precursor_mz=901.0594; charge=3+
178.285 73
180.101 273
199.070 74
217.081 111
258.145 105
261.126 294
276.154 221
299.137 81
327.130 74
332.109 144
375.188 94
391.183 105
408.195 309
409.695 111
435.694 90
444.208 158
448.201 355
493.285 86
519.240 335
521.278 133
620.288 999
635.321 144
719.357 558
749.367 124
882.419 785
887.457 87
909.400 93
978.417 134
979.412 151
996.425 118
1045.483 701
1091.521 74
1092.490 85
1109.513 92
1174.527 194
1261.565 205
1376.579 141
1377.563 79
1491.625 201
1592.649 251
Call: IM(+15.99)FINNC(+57.02)SLTDDSEYYVTAGDEK
Confidence in the match: high, 99%
Mods: oxidation on M2 and carbamidomethylation on C7
Formula: C115H173N27O44S2
Theoretical neutral mass: 2700.1571 Da
Precursor mass error: -0.3 ppm
Explained intensity: 86%
Protein match: Myosin-binding protein C, slow-type (Mybpc1, A0A571BEN1)
Organism: Mus musculus
Observed mass: 2700.156 Da
Fragment matches: y6 at 620.288, y8 at 882.419, y9 at 1045.483, y7 at 719.357, y4 at 448.201, y5 at 519.240, b3 at 408.195, b2 at 261.126, y14 at 1592.649, y2 at 276.154, y11 at 1261.565, y13 at 1491.625, y10 at 1174.527, b8-NH3 at 979.412, b5 at 635.321, int(TDD) at 332.109, y12 at 1376.579, b8-H2O at 978.417, b4 at 521.278, b6 at 749.367, b8 at 996.425, int(TD) at 217.081, y3 at 391.183, y2-H2O at 258.145, b7 at 909.400, b9 at 1109.513, a4 at 493.285, b9-NH3 at 1092.490, int(TD-H2O) at 199.070

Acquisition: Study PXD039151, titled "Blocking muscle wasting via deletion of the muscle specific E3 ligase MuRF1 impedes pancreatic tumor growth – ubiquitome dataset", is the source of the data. Organism: Mus musculus. Experimental condition: material: tibialis anterior muscle (pooled); extract: diGly (K-ε-GG) ubiquitin remnant peptide enrichment. Enzymatic digestion was performed using trypsin. Peptides were fragmented with HCD and the spectra were recorded on Orbitrap Fusion Lumos.